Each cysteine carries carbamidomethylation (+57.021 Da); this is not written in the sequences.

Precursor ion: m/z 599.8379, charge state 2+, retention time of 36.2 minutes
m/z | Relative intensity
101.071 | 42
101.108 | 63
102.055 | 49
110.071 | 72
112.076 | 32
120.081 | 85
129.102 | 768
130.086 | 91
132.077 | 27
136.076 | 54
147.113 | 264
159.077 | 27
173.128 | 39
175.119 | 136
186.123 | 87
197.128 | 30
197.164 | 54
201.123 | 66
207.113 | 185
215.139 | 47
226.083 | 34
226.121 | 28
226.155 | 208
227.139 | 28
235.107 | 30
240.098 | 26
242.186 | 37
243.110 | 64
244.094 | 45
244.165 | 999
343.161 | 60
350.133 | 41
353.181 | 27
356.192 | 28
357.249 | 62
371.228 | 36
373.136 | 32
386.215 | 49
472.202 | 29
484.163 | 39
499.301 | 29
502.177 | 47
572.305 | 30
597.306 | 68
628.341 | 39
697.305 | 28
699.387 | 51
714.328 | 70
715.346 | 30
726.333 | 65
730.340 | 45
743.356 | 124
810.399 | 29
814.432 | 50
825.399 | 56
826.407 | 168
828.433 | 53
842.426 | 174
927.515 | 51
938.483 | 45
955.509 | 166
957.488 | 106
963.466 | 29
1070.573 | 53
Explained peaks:
ion	m/z
y1 +K	147.113
y2 +P	244.165
y3 +I	357.249
y8	957.488
y9 +L	1070.573
b2 +KL	242.186
b3 +E	371.228
b6 +ENE	743.356
b7 +V	842.426
b8 +I	955.509
y1-18	129.102
y1-17	130.086
y2-18	226.155
y2-17	227.139
b6-17	726.333
b7-17	825.399
b8-17	938.483
a1	101.108
a7	814.432
a8	927.515
int. EN-18	226.083
int. EN	244.094
int. NEV	343.161
int. EEN	373.136
int. ENEV	472.202
int. EENE	502.177
Imm-E	102.055
Sequence: KLEENEVIPK
Match confidence: 0.99
Not ruled out: none close
Modifications: none; Formula: C53H91N13O18; Calculated mass: 1197.6605 Da; Precursor mass error: +0.6 ppm; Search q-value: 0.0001; Protein match: Syndecan-4 (SDC4, P31431); Position in protein: 105-114; Observed mass: 1197.661 Da

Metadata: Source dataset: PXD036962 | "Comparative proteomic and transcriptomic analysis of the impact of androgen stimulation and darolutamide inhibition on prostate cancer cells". The material is from Homo sapiens. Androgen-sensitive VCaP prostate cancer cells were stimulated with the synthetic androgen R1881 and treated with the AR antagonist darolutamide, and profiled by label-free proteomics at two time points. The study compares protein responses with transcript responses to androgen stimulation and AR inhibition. Enzyme used for proteolysis: trypsin. How were the spectra acquired? On Q Exactive Plus, using HCD.